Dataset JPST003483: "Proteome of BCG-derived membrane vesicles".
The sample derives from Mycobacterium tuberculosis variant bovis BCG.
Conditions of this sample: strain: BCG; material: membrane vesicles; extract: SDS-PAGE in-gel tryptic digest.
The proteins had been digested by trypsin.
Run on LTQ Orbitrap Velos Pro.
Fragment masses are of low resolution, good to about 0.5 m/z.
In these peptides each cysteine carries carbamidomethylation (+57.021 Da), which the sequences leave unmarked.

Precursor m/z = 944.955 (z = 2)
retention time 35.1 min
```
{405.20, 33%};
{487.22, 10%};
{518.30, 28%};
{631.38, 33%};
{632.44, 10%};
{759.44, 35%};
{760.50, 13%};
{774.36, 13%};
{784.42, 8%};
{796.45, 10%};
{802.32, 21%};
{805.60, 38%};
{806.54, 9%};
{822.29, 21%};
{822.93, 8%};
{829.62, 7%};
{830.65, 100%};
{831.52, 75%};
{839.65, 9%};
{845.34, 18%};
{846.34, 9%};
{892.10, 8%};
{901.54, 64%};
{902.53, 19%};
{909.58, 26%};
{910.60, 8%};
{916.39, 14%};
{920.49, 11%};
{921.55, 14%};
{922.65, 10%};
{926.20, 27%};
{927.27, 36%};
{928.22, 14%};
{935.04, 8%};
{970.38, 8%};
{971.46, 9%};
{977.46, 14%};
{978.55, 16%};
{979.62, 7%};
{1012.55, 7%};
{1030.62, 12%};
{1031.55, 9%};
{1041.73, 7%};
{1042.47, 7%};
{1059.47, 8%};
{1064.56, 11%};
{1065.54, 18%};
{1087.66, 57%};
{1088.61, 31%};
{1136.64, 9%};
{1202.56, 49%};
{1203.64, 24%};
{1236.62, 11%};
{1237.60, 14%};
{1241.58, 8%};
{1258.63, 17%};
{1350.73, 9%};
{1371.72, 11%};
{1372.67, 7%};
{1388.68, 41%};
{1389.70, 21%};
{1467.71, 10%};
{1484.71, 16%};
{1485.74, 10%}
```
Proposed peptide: LNSGEWDGEAAQLLTER (confidence 0.99)
Chemical formula: C80H125N23O30 | Theoretical neutral mass: 1887.8963 Da | Measured neutral mass: 1887.895 Da | Order taken from the database: L1-E5, T15-R17
Peak identities: 830.65 y7, 901.54 y8, 1087.66 y10, 1202.56 y11, 1388.68 y12, 759.44 y6, 631.38 y5, 405.20 y3, 1088.61 y10 13C, 518.30 y4, 1203.64 y11 13C, 1389.70 y12 13C, 802.32 b7, 902.53 y8 13C, 1258.63 b12, 1484.71 b14, 774.36 a7, 760.50 y6 13C, 1030.62 y9, 1371.72 b13, 632.44 y5 13C, 1467.71 b14-NH3, 1485.74 b14 13C, 971.46 b9-NH3, 1031.55 y9 13C, 1241.58 b12-NH3, 970.38 b9-H2O, 1059.47 b10, 784.42 b7-H2O, 1012.55 y9-H2O, 1372.67 b13 13C, 1042.47 b10-NH3